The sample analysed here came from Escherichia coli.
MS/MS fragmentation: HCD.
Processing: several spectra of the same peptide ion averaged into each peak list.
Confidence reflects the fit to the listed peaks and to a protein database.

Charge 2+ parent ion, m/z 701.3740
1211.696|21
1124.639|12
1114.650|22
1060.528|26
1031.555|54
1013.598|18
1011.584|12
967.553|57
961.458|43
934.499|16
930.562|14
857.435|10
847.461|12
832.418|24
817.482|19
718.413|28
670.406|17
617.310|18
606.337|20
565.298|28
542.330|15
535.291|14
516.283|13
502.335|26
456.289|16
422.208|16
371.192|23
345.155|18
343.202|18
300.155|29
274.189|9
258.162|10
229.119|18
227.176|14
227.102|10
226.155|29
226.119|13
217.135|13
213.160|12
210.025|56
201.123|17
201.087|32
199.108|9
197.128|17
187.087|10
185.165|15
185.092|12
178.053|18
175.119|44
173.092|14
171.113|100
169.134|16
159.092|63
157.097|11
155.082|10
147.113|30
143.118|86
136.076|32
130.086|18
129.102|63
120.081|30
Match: AVAEPSGALALAGM(+15.99)K
P(correct): 0.99
Could also be: none
Modified residues: oxidation on M14 | Monoisotopic mass: 1400.7334 Da | Bonds covered: 7 of 14 | Source protein: L-threonine dehydratase biosynthetic IlvA (ilvA, P04968) | Residues: 283-297
Peaks accounted for: 147.113 is y1; 422.208 is y4; 535.291 is y5; 847.461 is y9; 934.499 is y10; 1031.555 is y11; 516.283 is y11²⁺; 171.113 is b2; 371.192 is b4; 129.102 is y1-H2O; 130.086 is y1-NH3; 542.330 is y6-CH4SO; 967.553 is y11-CH4SO; 143.118 is a2; 343.202 is a4; 300.155 is VAE internal